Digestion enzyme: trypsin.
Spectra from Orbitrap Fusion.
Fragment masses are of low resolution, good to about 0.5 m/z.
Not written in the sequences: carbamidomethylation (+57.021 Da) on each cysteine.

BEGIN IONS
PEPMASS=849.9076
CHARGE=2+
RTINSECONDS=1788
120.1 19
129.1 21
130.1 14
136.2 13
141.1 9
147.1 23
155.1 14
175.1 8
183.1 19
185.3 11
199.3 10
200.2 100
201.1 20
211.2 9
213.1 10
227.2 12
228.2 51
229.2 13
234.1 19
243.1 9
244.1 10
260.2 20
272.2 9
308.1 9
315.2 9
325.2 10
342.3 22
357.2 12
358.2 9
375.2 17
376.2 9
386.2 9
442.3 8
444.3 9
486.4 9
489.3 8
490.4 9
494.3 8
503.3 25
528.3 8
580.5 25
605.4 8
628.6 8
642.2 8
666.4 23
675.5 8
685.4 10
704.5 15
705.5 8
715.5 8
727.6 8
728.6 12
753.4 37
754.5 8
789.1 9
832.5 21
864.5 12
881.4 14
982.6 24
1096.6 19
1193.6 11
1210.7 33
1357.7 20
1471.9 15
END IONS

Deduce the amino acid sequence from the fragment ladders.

The precursor, m/z 849.9076 with charge state 2+, has neutral mass 1697.801 Da.

Beginning at water plus a proton (19.018), read the y ions from the C-terminus:
y1 147.1: +128.1 = K/Q
y2 260.2: +113.1 = L/I
y3 375.2: +115.0 = D
y4 503.3: +128.1 = K/Q
y5 666.4: +163.1 = Y
y6 753.4: +87.0 = S
y7 881.4: +128.0 = K/Q
y8 982.6: +101.2 = T
y9 1096.6: +114.0 = N
y10 1210.7: +114.1 = N
y11 1357.7: +147.0 = F
y12 1471.9: +114.2 = N
Last y -> MH+ (whole peptide): 226.9 = a gap (could be A + R, or K/Q + V, or L/I + N, in either order)

Reading from the N-terminal end, the b series starts at a proton (1.007):
b2 228.2: +227.2 = a gap (could be A + R, or K/Q + V, or L/I + N, in either order)
b3 342.3: +114.1 = N
b4 489.3: +147.0 = F

So far the sequence reads (227.2 Da)NFNNT(K/Q)SY(K/Q)DL(K/Q), with masses in place of the unread parts. Any L could be I.

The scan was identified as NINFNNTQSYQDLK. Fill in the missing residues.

NI weighs 227.127, for the gap of 227.2.
Total: 1697.801 Da calculated, 1697.801 Da from the precursor.

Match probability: 99%
Peaks accounted for:
147.1: y1
260.2: y2
375.2: y3
503.3: y4
666.4: y5
753.4: y6
881.4: y7
982.6: y8
1096.6: y9
1210.7: y10
1357.7: y11
1471.9: y12
228.2: b2
342.3: b3
489.3: b4
129.1: y1-H2O
486.4: y4-NH3
864.5: y7-NH3
1193.6: y10-NH3
211.2: b2-NH3
325.2: b3-NH3
200.2: a2
120.1: immonium F
136.2: immonium Y
754.5: y6 isotope